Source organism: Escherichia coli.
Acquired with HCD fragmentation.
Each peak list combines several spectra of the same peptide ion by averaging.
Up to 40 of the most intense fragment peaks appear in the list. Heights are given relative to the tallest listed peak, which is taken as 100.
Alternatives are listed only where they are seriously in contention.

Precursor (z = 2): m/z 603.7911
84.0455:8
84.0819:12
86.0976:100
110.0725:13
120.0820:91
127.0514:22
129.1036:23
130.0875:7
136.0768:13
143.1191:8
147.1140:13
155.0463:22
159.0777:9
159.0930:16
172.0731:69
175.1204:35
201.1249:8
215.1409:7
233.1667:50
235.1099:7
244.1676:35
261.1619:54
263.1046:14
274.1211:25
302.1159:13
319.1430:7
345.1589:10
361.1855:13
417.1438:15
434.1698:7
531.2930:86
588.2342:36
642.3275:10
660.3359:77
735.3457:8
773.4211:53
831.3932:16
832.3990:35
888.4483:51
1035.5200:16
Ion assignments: 86.0976 immonium L/I, 120.0820 immonium F, 531.2930 y5, 660.3359 y6, 172.0731 b2, 773.4211 y7, 888.4483 y8, 155.0463 b2-NH3, 1035.5200 y9, 417.1438 b4-NH3, 263.1046 internal-FD, 361.1855 y3, 302.1159 b3-NH3, 642.3275 y6-H2O, 84.0455 immonium E-H2O, 319.1430 b3, 235.1099 internal-FD-CO, 434.1698 b4
Plausible peptides:
- GNFDLEGLERG - 99%
Modifications: none
Formula: C51H79N15O19
Matched intensity: 59%
Backbone bonds with an ion: 6 of 10
Protein: Tryptophanase (tnaA, P0A853)
Residues: 169-179
Taxon: Escherichia coli
Order not fixed by the main ion series: G1-N2, G7-L8, E9-G11